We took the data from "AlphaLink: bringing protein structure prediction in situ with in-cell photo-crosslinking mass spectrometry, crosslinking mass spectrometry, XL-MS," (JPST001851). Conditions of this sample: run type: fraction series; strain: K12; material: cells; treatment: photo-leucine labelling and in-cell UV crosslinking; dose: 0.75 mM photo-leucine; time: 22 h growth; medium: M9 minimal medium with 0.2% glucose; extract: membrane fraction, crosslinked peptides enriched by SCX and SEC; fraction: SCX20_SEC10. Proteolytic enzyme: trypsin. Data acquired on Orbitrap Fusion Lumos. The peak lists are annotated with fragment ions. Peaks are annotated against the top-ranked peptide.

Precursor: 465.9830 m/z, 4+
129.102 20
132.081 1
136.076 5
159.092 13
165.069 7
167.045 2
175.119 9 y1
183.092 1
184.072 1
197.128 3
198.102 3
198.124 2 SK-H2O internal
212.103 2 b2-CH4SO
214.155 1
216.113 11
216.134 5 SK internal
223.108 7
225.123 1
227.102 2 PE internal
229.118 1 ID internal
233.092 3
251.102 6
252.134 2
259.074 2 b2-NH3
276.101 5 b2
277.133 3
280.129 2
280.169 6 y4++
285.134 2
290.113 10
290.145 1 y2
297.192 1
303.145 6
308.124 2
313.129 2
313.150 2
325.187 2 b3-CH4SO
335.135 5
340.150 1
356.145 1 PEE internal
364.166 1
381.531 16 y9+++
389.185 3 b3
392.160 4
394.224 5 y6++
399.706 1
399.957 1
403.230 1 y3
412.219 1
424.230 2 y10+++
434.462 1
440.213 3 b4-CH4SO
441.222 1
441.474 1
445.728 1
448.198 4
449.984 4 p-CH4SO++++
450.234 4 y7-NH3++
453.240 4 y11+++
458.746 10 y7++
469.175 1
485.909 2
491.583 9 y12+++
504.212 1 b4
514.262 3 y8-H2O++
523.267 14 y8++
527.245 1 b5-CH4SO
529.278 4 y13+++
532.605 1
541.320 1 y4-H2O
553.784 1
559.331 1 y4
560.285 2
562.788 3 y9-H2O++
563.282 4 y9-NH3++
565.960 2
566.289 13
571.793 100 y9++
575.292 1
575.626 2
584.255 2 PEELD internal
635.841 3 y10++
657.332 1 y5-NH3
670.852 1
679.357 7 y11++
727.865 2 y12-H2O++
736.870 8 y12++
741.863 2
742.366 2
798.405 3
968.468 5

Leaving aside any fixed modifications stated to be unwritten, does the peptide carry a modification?
Yes. Mods: oxidation on M1.

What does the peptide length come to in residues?
Residue count: 15.

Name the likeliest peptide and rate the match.
M(ox)QIDSKPEELDRLDR (secure, 99%)

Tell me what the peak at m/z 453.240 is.
The m/z 453.240 peak is y11+++, meaning the last 11 residues (SKPEELDRLDR), charge 3+.

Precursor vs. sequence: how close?
Computed m/z 465.9835, giving -1.0 ppm error.

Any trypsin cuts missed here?
Missed sites: 1, after R12.

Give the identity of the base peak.
m/z 571.793 is due to y9++, that is, the last 9 residues (PEELDRLDR), charge 2+.